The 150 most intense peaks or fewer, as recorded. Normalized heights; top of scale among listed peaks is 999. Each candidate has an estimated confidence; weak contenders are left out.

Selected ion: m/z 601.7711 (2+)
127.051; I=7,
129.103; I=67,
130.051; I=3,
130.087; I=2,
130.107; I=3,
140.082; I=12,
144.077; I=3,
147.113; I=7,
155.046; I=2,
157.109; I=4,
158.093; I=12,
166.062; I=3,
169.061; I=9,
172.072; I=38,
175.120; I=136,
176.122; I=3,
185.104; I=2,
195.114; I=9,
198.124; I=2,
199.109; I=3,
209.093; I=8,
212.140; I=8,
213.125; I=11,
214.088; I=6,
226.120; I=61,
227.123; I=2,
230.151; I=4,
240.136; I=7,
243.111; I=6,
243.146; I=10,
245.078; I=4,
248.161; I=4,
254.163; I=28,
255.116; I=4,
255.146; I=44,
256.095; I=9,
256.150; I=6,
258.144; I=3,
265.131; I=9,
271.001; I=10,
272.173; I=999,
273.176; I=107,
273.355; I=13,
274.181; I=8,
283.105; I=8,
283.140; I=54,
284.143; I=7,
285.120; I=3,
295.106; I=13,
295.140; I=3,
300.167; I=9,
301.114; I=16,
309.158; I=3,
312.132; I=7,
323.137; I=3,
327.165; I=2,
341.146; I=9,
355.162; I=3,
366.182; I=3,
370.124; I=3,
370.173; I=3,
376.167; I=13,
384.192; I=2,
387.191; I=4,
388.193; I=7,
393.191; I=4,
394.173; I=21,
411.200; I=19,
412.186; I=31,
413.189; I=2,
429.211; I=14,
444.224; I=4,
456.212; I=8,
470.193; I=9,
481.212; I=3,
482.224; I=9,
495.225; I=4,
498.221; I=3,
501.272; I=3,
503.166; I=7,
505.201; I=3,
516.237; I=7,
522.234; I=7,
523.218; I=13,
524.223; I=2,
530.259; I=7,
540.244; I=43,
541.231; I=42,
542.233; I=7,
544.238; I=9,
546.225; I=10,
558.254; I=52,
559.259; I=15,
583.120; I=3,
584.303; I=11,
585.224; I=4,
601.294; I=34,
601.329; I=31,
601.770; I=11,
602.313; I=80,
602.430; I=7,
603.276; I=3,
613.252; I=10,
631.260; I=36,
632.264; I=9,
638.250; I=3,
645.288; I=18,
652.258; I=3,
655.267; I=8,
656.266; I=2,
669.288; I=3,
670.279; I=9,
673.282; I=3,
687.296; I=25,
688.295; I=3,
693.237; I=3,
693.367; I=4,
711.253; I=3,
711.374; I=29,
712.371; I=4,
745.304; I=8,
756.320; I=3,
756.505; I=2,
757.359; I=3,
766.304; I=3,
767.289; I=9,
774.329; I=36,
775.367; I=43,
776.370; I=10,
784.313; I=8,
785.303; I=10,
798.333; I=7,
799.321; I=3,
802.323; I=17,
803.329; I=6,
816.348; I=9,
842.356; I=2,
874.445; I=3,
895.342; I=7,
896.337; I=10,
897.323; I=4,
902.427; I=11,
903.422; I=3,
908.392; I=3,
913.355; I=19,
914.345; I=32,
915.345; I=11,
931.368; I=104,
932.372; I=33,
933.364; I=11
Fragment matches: y2 (272.17), y1 (175.12), y2 M+1 (273.18), b8 (931.37), b5 (558.25), y2-17 (255.15), b5-18 (540.24), b5-17 (541.23), internal-GN (172.07), y6 (774.33), b8 M+1 (932.37), b8-17 (914.35), b4-17 (412.19), y2-18 (254.16), b6 (687.30), b4-18 (411.20), b8-18 (913.36), y5 (645.29), b3 (301.11), b5 M+1 (559.26), b4 (429.21), y1-17 (158.09), b8-17 M+1 (915.35), precursor^2 (601.77), y7 (902.43), internal-NK (243.15), b2-18 (169.06), b7 (816.35), internal-GNK (300.17), y2 M+2 (274.18), b3-18 (283.11), b5-17 M+1 (542.23), a5 (530.26), internal-KE-18 (240.14), internal-EEED (503.17), b7-18 (798.33), y2-17 M+1 (256.15), internal-ED (245.08), internal-KEE (387.19), y1-18 (157.11), internal-KE-28 (230.15), y6-18 (756.32), internal-KE (258.14), b6 M+1 (688.30), y1 M+1 (176.12), b1 (130.05), internal-GN-28 (144.08), b7-17 (799.32), b6-18 (669.29), y3-17 (370.17), b4-17 M+1 (413.19)
Ranked matches:
  [Acetyl]-SGNKEEEDPR - 99%
Chemical formula: C47H75N15O22 | Theoretical neutral mass: 1201.5211 Da | Error: +5.4 ppm | Share of listed intensity explained: 67% | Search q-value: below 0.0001 | Measured neutral mass: 1201.528 Da | Residues whose order the peaks leave open: G2-N3

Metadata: The origin of the sample is Arabidopsis thaliana. Conditions of this sample: strain: Col-0; genotype: wild type; material: seedlings (cotyledons); treatment: lincomycin; time: 6 days after sowing; extract: soluble protein fraction. The digestion used trypsin. For these measurements the instrument was Q Exactive.